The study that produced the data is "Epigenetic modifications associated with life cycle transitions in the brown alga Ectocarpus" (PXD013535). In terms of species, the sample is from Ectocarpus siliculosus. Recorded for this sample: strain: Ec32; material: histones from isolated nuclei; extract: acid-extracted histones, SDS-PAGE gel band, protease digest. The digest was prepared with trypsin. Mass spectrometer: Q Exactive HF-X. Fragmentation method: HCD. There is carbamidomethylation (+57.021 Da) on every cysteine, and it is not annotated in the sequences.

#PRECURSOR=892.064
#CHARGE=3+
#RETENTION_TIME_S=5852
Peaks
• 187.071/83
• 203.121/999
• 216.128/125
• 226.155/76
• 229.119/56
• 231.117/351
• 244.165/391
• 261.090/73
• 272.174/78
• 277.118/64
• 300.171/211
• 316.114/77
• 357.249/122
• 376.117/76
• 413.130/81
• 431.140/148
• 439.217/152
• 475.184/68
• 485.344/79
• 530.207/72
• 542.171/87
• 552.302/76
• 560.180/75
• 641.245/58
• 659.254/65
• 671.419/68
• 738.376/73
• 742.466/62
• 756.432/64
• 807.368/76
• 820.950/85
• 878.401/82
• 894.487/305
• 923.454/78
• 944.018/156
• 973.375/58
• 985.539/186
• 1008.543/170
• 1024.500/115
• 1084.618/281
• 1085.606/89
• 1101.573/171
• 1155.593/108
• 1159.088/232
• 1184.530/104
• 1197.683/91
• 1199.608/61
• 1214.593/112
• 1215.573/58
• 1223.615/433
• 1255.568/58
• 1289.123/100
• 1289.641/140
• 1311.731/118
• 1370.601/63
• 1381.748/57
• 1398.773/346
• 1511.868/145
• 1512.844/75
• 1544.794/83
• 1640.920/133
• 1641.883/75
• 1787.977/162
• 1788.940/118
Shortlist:
1. LWFPEGVCEWDACTNAWIYEK (prob. 90%)
Mods: only the fixed ones
Calculated monoisotopic mass: 2673.1668 Da
Bonds covered: 9 of 20
Taxon: Ectocarpus siliculosus
Stretches of unproven order: L1-W2, F3-W10, N15-A16, Y19-K21
Peak assignments: {"b(2)": 300.171, "y(3)": 439.217, "y(8)": 1024.500, "y(9)": 1184.530, "a(2)": 272.174, "y(7)": 923.454, "y(4)": 552.302, "y(5)": 738.376, "y(11)": 1370.601, "y(10)": 1255.568}
Further peaks fit a co-eluting peptide: VMEDGEEVFELSNIVNEAWKLPK, charge 3, m/z 892.78; its peaks: b(2) 231.117, y(2) 244.165, y(3) 357.249, b(4) 475.184, y(4) 485.344, y(5) 671.419, y(8) 985.539, y(10) 1197.683, y(11) 1311.731